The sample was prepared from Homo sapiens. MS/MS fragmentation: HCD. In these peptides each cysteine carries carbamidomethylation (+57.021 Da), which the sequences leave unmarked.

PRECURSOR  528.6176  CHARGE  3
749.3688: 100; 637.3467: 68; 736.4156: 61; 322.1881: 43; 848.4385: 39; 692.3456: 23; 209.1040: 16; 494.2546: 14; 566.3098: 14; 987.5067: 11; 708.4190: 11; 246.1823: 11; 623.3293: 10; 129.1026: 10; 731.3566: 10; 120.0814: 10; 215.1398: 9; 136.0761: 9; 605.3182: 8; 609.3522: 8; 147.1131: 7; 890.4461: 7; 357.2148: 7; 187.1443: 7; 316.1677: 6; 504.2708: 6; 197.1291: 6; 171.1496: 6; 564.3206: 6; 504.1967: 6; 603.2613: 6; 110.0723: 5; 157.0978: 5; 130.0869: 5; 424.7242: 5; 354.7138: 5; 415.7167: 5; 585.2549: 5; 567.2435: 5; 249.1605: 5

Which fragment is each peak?
110.0723 imm H, 120.0814 imm F, 129.1026 y1-H2O, 130.0869 y1-NH3, 147.1131 y1, 157.0978 internal VG, 209.1040 b2, 246.1823 y2, 316.1677 internal PFA, 322.1881 b3, 357.2148 y3-H2O, 415.7167 y8-H2O++, 424.7242 y8++, 504.2708 y4, 566.3098 b5, 605.3182 y5, 609.3522 a6, 623.3293 y12-NH3++, 637.3467 b6, 692.3456 y6, 708.4190 a7, 731.3566 y7-H2O, 736.4156 b7, 749.3688 y7, 848.4385 y8

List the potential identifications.
AHLPFAVVGSTEEVK
Est. probability: 0.99

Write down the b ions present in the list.
b2, b3, b5, b6 and b7.

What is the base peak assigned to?
What appears at m/z 749.3688 is y7, namely the last 7 residues (GSTEEVK), charge 1+.

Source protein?
Septin-8 (SEPTIN8, Q92599), residues 233 to 247.

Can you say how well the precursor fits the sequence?
Error in ppm: -2.9 (calculated m/z 528.6191).